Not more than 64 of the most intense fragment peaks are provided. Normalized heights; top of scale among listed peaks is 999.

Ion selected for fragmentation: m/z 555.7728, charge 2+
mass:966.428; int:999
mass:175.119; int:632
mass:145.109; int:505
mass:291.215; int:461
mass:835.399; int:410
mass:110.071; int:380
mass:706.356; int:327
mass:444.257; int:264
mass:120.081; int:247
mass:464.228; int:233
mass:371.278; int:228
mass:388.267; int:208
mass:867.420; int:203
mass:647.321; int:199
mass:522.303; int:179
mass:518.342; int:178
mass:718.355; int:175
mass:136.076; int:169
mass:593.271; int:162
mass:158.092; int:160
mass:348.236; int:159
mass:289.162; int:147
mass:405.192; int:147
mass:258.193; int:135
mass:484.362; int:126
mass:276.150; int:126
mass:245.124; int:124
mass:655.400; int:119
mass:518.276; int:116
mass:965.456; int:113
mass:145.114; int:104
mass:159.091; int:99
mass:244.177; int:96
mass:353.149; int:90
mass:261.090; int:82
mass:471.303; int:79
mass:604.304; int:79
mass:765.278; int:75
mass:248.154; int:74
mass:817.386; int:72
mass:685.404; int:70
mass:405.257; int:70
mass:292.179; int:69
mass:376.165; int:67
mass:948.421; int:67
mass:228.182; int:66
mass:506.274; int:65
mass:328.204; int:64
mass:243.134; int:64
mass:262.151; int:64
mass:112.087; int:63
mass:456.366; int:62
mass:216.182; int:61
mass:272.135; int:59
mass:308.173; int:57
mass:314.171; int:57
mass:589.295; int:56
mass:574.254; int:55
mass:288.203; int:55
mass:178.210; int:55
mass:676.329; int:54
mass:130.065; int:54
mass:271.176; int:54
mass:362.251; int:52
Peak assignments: imm(R-NH3) at 112.087 | intact tag at 145.109 | y1-NH3 at 158.092 | y1 at 175.119 | y2-NH3 at 245.124 | a1 at 248.154 | y2 at 262.151 | b1 at 276.150 | int(LEA) at 314.171 | y3-NH3 at 376.165 | b2 at 405.192 | y4 at 464.228 | b3 at 518.276 | y5 at 593.271 | b4 at 647.321 | y6 at 706.356 | b5 at 718.355 | y7-H2O at 817.386 | y7 at 835.399
Peptide call: [iTRAQ4plex]-MELEAMSR (99%)
Modified residues: an iTRAQ 4-plex tag on the N-terminus | Mass error: -1.8 ppm | Intensity explained: 37% | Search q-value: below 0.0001 | Species: Mus musculus | Measured neutral mass: 1109.531 Da

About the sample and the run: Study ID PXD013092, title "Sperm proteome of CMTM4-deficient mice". The sample material stems from Mus musculus. Sample details: material: sperm; itraq mix: Cmtm4 knockout and wild type. Digestion: trypsin. Note that the instrument was Q Exactive.